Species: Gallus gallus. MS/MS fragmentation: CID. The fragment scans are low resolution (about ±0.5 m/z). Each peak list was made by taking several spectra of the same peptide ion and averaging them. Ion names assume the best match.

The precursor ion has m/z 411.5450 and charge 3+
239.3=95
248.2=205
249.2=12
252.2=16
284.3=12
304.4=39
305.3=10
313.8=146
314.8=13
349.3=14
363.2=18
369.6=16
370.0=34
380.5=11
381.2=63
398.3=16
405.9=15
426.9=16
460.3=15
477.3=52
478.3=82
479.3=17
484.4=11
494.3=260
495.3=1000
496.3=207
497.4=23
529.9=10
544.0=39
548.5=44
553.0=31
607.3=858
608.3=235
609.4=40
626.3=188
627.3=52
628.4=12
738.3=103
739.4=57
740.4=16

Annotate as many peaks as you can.
- 495.3: y4
- 626.3: y5 +M
- 313.8: y5^2
- 548.5: y9^2
- 381.2: b3 +HNE
- 494.3: b4 +L
- 607.3: b5 +L
- 304.4: b5^2
- 738.3: b6 +M
- 544.0: b9^2 +PNH
- 478.3: y4-NH3
- 479.3: y4-NH3 13C
- 496.3: y4 13C
- 608.3: b5 13C
- 627.3: y5 13C

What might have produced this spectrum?
HNELLMPNHK
Confidence: firm
Other contenders: none in contention

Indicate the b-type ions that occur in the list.
b3, b4, b5, b6 and b9.

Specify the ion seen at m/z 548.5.
The ion at m/z 548.5 is y9^2, corresponding to the last 9 residues (NELLMPNHK), charge 2+.

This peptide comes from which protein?
Vitellogenin-1 (VTG1, P87498), residues 1789 to 1798.